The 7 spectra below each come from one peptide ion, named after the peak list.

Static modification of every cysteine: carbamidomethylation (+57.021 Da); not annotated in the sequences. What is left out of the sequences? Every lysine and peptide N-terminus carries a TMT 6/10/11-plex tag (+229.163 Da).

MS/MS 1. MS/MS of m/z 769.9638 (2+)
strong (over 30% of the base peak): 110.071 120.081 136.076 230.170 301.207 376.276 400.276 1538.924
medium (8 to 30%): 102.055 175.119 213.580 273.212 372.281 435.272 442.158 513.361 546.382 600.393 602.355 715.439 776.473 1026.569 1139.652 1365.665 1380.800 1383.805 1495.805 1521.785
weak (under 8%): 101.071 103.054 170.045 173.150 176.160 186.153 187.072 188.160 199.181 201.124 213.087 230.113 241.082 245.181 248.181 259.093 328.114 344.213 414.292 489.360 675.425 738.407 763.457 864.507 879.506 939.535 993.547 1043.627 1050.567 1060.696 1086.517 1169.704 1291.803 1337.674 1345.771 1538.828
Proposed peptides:
#1 AVISYTEGLK: confident
Annotation: 230.170 = whole tag, 1538.924 = prec+, 301.207 = b1+, 376.276 = y1+, 400.276 = b2+, 136.076 = imm(Y), 513.361 = b3+, 546.382 = y3+, 1026.569 = y7+, 273.212 = a1+, 600.393 = b4+, 102.055 = imm(E), 776.473 = y5+, 372.281 = a2+, 1139.652 = y8+, 675.425 = y4+, 763.457 = b5+, 939.535 = y6+, 489.360 = y2+, 1050.567 = b8+, 864.507 = b6+, 993.547 = b7+

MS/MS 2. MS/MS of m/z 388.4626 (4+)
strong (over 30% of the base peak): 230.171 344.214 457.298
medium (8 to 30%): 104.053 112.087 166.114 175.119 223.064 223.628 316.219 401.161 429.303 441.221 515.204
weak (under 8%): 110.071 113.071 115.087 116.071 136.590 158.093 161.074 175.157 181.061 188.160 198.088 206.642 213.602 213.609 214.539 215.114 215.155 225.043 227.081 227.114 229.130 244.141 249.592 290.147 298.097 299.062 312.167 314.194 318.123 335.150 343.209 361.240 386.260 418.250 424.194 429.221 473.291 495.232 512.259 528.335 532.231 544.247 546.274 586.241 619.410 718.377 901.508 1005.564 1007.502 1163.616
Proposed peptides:
#1 NSDDRDSKR: probable
Annotation: 344.214 = b1+, 230.171 = whole tag, 175.119 = y1+, 316.219 = a1+, 112.087 = imm(R-NH3), 158.093 = y1-NH3+, 619.410 = y3+, 1005.564 = y6+, 546.274 = b3+

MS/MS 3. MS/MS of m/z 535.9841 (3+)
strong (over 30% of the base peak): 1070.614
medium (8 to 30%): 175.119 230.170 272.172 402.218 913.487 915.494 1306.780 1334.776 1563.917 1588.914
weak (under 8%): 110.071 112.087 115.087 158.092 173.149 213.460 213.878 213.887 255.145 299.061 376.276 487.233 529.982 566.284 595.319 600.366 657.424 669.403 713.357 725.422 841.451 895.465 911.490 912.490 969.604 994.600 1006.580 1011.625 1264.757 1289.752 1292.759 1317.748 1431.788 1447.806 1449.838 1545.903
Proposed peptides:
#1 LASRPTRPPEPR: probable
Annotation: 272.172 = y2+, 230.170 = whole tag, 175.119 = y1+, 1306.780 = a10+, 1334.776 = b10+, 1317.748 = b10-NH3+, 994.600 = b7-NH3+, 595.319 = y5+, 112.087 = imm(R-NH3), 255.145 = y2-NH3+, 657.424 = b4+, 158.092 = y1-NH3+, 1011.625 = b7+, 529.982 = prec-H2O+++

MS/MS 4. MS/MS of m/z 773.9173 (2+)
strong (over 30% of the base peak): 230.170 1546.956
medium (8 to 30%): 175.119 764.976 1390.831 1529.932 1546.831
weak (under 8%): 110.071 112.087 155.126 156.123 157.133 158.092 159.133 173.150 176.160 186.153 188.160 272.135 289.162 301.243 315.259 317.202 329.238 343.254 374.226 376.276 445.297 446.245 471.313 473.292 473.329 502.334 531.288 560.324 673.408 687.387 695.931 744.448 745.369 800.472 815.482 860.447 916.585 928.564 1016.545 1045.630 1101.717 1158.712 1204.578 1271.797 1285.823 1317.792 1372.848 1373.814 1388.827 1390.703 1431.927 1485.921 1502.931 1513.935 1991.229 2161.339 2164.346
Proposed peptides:
#1 LQTDISELENR: probable
Annotation: 230.170 = whole tag, 1546.831 = prec+, 175.119 = y1+, 289.162 = y2+, 687.387 = b4+, 860.447 = y7+, 343.254 = b1+, 1016.545 = b7+, 315.259 = a1+, 531.288 = y4+, 272.135 = y2-NH3+, 471.313 = b2+, 158.092 = y1-NH3+, 112.087 = imm(R-NH3), 1204.578 = y10+, 800.472 = b5+

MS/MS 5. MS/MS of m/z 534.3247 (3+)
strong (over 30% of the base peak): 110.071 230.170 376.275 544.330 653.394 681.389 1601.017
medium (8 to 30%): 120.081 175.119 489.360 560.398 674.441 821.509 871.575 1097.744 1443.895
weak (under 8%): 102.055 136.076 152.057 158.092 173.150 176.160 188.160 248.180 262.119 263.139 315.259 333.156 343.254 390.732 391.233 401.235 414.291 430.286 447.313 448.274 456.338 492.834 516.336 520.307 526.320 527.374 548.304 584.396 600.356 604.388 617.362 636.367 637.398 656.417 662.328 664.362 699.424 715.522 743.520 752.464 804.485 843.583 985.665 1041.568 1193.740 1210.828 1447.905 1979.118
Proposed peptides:
#1 LSNHVFNALK: confident
Annotation: 110.071 = imm(H), 544.330 = b3+, 681.389 = b4+, 230.170 = whole tag, 653.394 = a4+, 376.275 = y1+, 821.509 = y5+, 489.360 = y2+, 674.441 = y4+, 560.398 = y3+, 120.081 = imm(F), 516.336 = a3+, 343.254 = b1+, 430.286 = b2+, 262.119 = int. FN, 526.320 = b3-H2O+, 391.233 = y8+++, 664.362 = b4-NH3+, 333.156 = int. FNA, 315.259 = a1+, 1041.568 = b7+, 390.732 = b5++, 804.485 = y5-NH3+

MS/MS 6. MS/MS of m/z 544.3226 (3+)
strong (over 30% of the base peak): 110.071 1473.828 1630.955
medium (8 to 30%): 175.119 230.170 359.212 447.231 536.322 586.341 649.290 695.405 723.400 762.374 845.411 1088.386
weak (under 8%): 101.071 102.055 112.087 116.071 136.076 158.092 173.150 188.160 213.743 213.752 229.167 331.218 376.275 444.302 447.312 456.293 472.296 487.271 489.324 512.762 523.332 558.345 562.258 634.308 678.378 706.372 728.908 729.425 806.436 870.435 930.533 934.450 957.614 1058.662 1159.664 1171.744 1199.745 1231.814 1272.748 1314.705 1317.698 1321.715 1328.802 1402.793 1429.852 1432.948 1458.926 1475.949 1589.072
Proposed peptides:
#1 ELQKELQER: probable
Annotation: 1630.955 = prec+, 230.170 = whole tag, 175.119 = y1+, 359.212 = b1+, 1199.745 = b6+, 472.296 = b2+, 957.614 = b4+, 1272.748 = y8+, 158.092 = y1-NH3+, 331.218 = a1+, 444.302 = a2+, 112.087 = imm(R-NH3), 1159.664 = y7+, 101.071 = imm(Q), 102.055 = imm(E), 1171.744 = a6+

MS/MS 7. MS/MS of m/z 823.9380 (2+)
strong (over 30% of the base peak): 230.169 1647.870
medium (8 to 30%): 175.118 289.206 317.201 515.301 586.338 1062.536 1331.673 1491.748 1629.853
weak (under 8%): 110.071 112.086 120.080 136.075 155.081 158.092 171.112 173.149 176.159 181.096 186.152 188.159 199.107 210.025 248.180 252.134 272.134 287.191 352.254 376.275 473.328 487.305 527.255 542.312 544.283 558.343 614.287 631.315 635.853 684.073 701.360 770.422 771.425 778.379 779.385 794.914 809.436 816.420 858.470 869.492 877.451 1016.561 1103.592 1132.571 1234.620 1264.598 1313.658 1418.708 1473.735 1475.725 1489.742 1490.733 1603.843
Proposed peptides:
#1 SPTAPSVFSPTGNR: confident
Annotation: 230.169 = whole tag, 317.201 = b1+, 289.206 = a1+, 175.118 = y1+, 586.338 = b4+, 515.301 = b3+, 558.343 = a4+, 1103.592 = b9+, 869.492 = b7+, 527.255 = y5-NH3+, 544.283 = y5+, 1132.571 = y11+, 120.080 = imm(F), 1016.561 = b8+, 158.092 = y1-NH3+, 112.086 = imm(R-NH3), 877.451 = y8+, 631.315 = y6+, 487.305 = a3+, 272.134 = y2-NH3+, 778.379 = y7+, 770.422 = b6+, 614.287 = y6-NH3+

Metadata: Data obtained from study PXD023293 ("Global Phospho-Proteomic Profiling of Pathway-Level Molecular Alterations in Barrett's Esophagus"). Derived from Homo sapiens. Protease used: trypsin. The spectra were recorded on Q Exactive HF-X. Fragments with a clear isotope pattern were recalculated as singly charged ions.